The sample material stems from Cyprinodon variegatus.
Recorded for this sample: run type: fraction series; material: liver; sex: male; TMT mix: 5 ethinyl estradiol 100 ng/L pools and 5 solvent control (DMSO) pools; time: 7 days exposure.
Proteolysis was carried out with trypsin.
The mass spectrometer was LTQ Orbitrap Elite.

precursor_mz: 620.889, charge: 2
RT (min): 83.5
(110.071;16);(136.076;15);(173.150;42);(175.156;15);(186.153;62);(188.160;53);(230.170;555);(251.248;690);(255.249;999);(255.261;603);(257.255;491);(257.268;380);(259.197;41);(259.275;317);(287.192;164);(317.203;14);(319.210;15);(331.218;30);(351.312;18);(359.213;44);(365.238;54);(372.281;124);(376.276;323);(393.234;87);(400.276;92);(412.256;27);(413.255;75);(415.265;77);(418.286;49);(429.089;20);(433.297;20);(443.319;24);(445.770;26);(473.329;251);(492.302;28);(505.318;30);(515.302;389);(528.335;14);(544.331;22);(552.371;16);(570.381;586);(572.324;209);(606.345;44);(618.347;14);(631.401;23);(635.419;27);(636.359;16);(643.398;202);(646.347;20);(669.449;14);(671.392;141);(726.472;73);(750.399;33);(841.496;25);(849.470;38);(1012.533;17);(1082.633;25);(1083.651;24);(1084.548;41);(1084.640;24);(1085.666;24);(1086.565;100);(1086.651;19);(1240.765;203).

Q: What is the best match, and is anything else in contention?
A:
#1 (+229.16)-GIN(+0.98)GVPPK(+229.16) 99%

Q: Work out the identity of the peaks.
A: whole tag = 230.170; a1+ = 259.197; b1+ = 287.192; a2+ = 372.281; y1+ = 376.276; b2+ = 400.276; y2+ = 473.329; b3+ = 515.302; a4+ = 544.331; y3-H2O+ = 552.371; y3+ = 570.381; b4+ = 572.324; a5+ = 643.398; y4+ = 669.449; b5+ = 671.392; y5+ = 726.472; y6+ = 841.496; precursor+ = 1240.765

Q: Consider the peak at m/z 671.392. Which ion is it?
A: m/z 671.392: b5+, the first 5 residues (GINGV), charge 1+.

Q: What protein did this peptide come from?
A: Large ribosomal subunit protein uL30 (A0A3Q2CRE4), residues 94 to 101.

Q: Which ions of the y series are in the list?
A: y1, y2, y3, y4, y5 and y6.